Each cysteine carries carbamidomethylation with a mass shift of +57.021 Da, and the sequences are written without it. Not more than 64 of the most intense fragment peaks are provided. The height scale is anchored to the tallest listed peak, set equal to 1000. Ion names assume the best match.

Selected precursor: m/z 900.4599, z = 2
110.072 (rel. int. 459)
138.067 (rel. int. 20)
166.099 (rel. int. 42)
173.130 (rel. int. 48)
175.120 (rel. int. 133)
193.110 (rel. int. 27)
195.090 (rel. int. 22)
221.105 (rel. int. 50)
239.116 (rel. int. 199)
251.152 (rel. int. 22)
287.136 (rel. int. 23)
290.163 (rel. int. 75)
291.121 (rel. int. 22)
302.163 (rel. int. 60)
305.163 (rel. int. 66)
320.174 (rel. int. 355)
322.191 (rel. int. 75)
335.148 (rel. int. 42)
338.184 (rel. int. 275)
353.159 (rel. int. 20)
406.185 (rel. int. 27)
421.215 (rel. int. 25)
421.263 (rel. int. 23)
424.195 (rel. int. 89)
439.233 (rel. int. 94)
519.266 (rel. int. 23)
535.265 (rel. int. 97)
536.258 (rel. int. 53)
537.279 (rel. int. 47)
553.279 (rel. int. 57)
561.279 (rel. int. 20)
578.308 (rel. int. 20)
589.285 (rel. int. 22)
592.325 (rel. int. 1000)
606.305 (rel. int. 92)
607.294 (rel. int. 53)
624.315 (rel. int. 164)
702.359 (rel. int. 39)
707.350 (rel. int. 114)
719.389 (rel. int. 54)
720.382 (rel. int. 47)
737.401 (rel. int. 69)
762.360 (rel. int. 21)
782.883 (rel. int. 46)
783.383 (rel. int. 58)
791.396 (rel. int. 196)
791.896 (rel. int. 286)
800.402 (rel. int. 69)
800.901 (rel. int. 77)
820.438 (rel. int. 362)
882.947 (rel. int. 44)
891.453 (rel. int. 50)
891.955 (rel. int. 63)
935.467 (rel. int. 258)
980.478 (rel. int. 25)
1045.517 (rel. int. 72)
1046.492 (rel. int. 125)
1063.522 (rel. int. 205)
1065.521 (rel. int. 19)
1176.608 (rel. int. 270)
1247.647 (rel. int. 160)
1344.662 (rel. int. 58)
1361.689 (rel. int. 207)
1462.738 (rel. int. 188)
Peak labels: H immonium 110.072; a2 173.130; y1 175.120; int HT-H2O 221.105; int HT 239.116; int LH 251.152; int TNA 287.136; y2-NH3 305.163; b3-H2O 320.174; y2 322.191; int HTN-H2O 335.148; b3 338.184; int HTN 353.159; y3 421.263; int HTNA 424.195; b4 439.233; b5-H2O 535.265; b5 553.279; y5 592.325; b6-H2O 606.305; b6-NH3 607.294; b6 624.315; y6 707.350; b7-H2O 719.389; b7 737.401; y14-H2O 2+ 791.396; y14-NH3 2+ 791.896; y14 2+ 800.402; y14 2+ isotope 800.901; y7 820.438; p-H2O 2+ 891.453; p-NH3 2+ 891.955; y8 935.467; b9 980.478; y9-H2O 1045.517; y9-NH3 1046.492; y9 1063.522; y10 1176.608; y11 1247.647; y12-NH3 1344.662; y12 1361.689; y13 1462.738
Peptide: SLHTNALQDLDGNVFR (prob. 99%)
Mods: none
Monoisotopic mass: 1798.8962 Da
Cleavages seen: 13 of 15
From protein: Leucine-rich repeat-containing protein 15 (LRRC15, Q8TF66)
Taxon: Homo sapiens
Order taken from the database: S1-L2, G12-N13

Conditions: In terms of species, the sample is from Homo sapiens. Peptides were fragmented with HCD.